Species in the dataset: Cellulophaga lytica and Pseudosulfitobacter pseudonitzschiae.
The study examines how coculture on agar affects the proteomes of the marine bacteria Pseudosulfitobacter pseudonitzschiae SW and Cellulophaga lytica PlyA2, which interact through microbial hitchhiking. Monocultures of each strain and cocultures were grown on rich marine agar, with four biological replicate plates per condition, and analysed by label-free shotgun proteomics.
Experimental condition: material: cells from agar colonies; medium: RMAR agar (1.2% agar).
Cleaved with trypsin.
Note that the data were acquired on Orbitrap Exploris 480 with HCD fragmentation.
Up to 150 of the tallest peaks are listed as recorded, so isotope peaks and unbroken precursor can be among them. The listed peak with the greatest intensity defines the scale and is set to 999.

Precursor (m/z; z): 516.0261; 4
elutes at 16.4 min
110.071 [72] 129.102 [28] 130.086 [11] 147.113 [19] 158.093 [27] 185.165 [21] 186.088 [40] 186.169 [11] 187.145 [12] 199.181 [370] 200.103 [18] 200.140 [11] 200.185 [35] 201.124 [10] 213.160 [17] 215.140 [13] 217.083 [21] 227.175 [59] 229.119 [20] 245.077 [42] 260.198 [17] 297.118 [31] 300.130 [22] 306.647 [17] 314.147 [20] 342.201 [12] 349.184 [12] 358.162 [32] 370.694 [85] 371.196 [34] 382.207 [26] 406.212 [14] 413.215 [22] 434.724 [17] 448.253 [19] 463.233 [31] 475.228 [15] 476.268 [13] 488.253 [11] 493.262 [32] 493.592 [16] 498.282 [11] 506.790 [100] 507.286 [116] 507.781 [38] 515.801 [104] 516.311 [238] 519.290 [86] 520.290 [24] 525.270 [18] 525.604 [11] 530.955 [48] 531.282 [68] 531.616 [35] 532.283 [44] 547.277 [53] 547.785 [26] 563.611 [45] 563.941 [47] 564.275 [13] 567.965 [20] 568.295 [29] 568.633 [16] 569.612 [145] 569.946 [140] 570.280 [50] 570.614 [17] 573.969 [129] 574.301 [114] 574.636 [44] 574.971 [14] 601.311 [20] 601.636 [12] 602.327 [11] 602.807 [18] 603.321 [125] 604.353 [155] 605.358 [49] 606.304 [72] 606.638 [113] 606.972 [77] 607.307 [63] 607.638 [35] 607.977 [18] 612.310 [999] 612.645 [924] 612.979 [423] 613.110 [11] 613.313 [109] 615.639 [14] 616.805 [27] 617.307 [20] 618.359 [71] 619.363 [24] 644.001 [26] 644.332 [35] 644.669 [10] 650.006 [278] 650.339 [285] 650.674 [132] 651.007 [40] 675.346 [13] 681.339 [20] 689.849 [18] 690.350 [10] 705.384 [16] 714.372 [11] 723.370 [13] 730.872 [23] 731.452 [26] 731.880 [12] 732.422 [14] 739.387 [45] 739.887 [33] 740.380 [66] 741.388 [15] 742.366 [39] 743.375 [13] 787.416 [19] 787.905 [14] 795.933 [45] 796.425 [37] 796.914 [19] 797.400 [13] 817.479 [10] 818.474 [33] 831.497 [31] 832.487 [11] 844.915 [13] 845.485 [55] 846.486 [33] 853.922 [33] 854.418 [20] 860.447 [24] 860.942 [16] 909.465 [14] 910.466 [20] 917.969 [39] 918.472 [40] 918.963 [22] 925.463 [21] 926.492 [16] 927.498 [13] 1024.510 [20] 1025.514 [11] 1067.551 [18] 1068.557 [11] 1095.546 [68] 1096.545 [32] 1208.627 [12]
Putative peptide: LIDEIVREPAGGAHANRDK
Confidence: 0.99
Not ruled out: -
Calculated monoisotopic mass: 2060.0763 Da; Intensity explained: 60%; Backbone bonds with an ion: 13 of 18; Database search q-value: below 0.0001; Organism: Cellulophaga lytica; Precursor neutral mass: 2060.075 Da
Fragment assignments: 612.310 y17^3, 612.645 y17^3 isotope, 612.979 y17^3 2nd isotope, 199.181 a2, 650.339 y18^3 isotope, 650.006 y18^3, 650.674 y18^3 2nd isotope, 573.969 y16^3, 603.321 y5, 574.301 y16^3 isotope, 613.313 y17^3 3rd isotope, 370.694 y6^2, 110.071 imm(H), 740.380 y6, 227.175 b2, 547.277 y11^2, 530.955 y15^3, 739.387 y14^2, 795.933 y15^2, 574.636 y16^3 2nd isotope, 245.077 internal DE, 651.007 y18^3 3rd isotope, 918.472 y17^2 isotope, 917.969 y17^2, 200.185 a2 isotope, 371.196 y6^2 isotope, 739.887 y14^2 isotope, 493.262 y14^3, 358.162 internal IDE, 463.233 y9^2, 129.102 y1-H2O, 860.447 y16^2, 730.872 y14-NH3^2, 925.463 y9, 185.165 internal IV-CO, 217.083 internal DE-CO, 229.119 internal ID, 681.339 y13-NH3^2, 147.113 y1, 787.416 y15-NH3^2, 689.849 y13^2, 213.160 internal IV, 434.724 y8^2, 493.592 y14^3 isotope, 860.942 y16^2 isotope, 741.388 y6 isotope, 574.971 y16^3 3rd isotope, 406.212 y7^2, 342.201 b3, 130.086 y1-NH3, 201.124 internal ID-CO, 690.350 y13^2 isotope
Probable second peptide in the scan: NANLVAVSSR (2+, m/z 515.78): 186.088 b2, 300.130 b3, 349.184 y3, 413.215 b4, 448.253 y4, 519.290 y5, 618.359 y6, 845.485 y8